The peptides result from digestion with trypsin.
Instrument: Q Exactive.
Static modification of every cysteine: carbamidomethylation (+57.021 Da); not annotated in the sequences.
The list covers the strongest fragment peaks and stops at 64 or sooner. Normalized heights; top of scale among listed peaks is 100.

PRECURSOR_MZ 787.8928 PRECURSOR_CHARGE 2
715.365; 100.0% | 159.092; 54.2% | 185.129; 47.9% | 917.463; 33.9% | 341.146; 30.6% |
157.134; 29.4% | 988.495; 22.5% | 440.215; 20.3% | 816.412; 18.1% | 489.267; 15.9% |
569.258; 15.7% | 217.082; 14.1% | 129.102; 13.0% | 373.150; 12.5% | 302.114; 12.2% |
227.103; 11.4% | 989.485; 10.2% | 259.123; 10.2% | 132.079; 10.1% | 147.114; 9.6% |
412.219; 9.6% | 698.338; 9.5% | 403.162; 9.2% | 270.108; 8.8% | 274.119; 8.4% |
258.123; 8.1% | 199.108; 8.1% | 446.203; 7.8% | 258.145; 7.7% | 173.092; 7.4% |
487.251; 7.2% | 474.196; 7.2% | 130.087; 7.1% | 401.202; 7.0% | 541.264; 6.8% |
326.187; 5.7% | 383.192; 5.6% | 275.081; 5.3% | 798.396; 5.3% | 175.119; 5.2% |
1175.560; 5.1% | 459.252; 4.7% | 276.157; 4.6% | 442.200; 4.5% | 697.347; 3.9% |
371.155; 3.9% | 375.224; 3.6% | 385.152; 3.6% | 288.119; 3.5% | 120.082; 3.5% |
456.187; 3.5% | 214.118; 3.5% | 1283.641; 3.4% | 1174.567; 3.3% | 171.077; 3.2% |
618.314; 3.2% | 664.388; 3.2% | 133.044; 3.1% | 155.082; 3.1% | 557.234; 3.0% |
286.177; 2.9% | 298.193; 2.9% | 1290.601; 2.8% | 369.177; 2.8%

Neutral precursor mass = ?
The value is 1573.771 Da, the product of (m/z − 1.00728) and 2.

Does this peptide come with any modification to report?
No.

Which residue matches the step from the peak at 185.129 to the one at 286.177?
The gap is 101.048, which matches threonine (T), residue mass 101.048.

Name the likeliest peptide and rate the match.
IATDWATTPENVEK
How sure: high

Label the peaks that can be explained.
y1 = 147.114 | y2 = 276.157 | y3 = 375.224 | y4 = 489.267 | y5 = 618.314 | y6 = 715.365 | y7 = 816.412 | y8 = 917.463 | y9 = 988.495 | y10 = 1174.567 | b2 = 185.129 | b3 = 286.177 | b4 = 401.202 | y1-H2O = 129.102 | y1-NH3 = 130.087 | y2-H2O = 258.145 | y6-H2O = 697.347 | y6-NH3 = 698.338 | y7-H2O = 798.396 | b4-H2O = 383.192 | a2 = 157.134 | int(AT-H2O) = 155.082 | int(AT) = 173.092 | int(TP) = 199.108 | int(NV) = 214.118 | int(TD) = 217.082 | int(PE) = 227.103 | int(WA) = 258.123 | int(ATD-H2O) = 270.108 | int(DW-CO) = 274.119 | int(ATD) = 288.119 | int(DW) = 302.114 | int(PEN) = 341.146 | int(DWA) = 373.150 | int(TDW-H2O) = 385.152 | int(TDW) = 403.162 | int(PENV) = 440.215 | int(ATDW) = 474.196 | int(PENVE) = 569.258 | imm(W) = 159.092

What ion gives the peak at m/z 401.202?
m/z 401.202, ion b4, the first 4 residues (IATD), charge 1+.